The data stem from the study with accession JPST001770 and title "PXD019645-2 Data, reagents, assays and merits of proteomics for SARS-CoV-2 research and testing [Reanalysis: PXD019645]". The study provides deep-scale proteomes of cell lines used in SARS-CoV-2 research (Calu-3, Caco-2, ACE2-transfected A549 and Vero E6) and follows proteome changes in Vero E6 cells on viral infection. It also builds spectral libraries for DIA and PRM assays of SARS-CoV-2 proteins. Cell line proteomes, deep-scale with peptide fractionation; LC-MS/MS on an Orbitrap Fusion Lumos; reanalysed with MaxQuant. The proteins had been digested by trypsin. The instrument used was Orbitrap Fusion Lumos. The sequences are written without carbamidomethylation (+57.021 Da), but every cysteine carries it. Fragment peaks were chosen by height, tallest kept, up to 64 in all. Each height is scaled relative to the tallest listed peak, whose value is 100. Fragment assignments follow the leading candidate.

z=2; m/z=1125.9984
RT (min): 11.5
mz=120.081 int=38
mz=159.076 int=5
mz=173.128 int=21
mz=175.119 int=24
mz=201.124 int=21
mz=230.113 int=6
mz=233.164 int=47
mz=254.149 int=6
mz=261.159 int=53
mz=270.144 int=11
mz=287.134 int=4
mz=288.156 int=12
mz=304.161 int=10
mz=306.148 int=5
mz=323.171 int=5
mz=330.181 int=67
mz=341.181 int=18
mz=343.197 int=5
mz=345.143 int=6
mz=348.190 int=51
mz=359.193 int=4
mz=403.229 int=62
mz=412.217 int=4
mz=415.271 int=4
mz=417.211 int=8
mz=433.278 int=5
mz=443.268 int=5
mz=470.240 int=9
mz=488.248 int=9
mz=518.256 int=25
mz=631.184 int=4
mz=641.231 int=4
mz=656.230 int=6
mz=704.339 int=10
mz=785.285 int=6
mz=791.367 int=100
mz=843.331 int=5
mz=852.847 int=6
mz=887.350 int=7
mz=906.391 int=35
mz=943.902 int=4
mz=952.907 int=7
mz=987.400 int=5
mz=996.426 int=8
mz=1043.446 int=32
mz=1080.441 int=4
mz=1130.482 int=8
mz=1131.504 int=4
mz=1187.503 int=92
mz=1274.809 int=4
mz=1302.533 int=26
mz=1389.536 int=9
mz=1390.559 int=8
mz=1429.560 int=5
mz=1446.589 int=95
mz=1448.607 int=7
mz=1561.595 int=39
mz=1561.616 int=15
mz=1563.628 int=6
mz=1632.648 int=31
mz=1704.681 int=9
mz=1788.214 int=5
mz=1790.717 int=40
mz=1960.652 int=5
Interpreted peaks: 120.081 [imm F], 159.076 [internal SA], 173.128 [internal LS-CO], 175.119 [y1], 201.124 [internal LS], 230.113 [internal SAA], 233.164 [a2], 261.159 [b2], 270.144 [internal SLS-H2O], 287.134 [y2-NH3], 288.156 [internal SLS], 304.161 [y2], 330.181 [b3-H2O], 343.197 [internal LSAA], 348.190 [b3], 359.193 [internal SLSA], 403.229 [y3], 443.268 [b4-H2O], 518.256 [y4], 704.339 [y5], 791.367 [y6], 887.350 [y17-NH3^2], 906.391 [y7], 987.400 [y19-NH3^2], 1043.446 [y8], 1130.482 [y9], 1187.503 [y10], 1302.533 [y11], 1429.560 [y13-NH3], 1446.589 [y13], 1561.616 [y14], 1632.648 [y15], 1790.717 [y17]
Proposed sequence: FLSLSAADGSDGSHDSWDVER 99%
Mods: none
Formula: C95H139N27O37
Explained intensity: 81%
Bond coverage: 17 of 20
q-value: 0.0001
Precursor neutral mass: 2249.982 Da